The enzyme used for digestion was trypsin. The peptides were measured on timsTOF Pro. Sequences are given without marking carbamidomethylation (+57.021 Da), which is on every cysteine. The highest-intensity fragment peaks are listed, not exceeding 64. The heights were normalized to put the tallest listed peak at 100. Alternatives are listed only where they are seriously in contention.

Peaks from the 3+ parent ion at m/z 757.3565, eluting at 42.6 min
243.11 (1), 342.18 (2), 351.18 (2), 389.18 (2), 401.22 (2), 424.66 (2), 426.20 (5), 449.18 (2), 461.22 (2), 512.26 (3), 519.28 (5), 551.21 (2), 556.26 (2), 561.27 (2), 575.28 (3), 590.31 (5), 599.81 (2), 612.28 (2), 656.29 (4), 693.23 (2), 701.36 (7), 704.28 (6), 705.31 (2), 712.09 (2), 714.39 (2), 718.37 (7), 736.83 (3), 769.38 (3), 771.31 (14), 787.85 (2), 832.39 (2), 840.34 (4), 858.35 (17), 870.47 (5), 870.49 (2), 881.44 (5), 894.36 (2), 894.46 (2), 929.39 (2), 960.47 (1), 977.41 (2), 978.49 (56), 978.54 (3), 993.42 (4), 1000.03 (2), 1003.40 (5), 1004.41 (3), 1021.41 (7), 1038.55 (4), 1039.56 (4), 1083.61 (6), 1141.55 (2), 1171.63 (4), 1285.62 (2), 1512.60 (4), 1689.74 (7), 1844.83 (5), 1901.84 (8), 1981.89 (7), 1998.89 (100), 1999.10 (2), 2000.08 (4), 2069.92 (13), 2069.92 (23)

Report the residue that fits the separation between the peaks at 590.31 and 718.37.
The distance between the peaks is 128.06, which fits the residue mass of glutamine (Q), 128.06.

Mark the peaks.
ion	m/z
y4	519.28
y5 +A	590.31
y6 +Q	718.37
y7 +Y	881.44
y8 +P	978.49
y9 +Y	1141.55
y12^2 +EDS	736.83
y16	1844.83
y17 +G	1901.84
y18 +P	1998.89
y19 +A	2069.92
y6-NH3	701.36
y6-NH3^2	351.18
y8-H2O	960.47
y18-NH3	1981.89
int PYQ	389.18
int PGGVD	426.20
int PYQAED	704.28

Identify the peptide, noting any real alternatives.
SLAPGGVDTEDSYPYQAEDKK
Posterior probability: 0.99

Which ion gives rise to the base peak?
The annotation at m/z 1998.89 is y18, which stands for the last 18 residues (PGGVDTEDSYPYQAEDKK), charge 1+.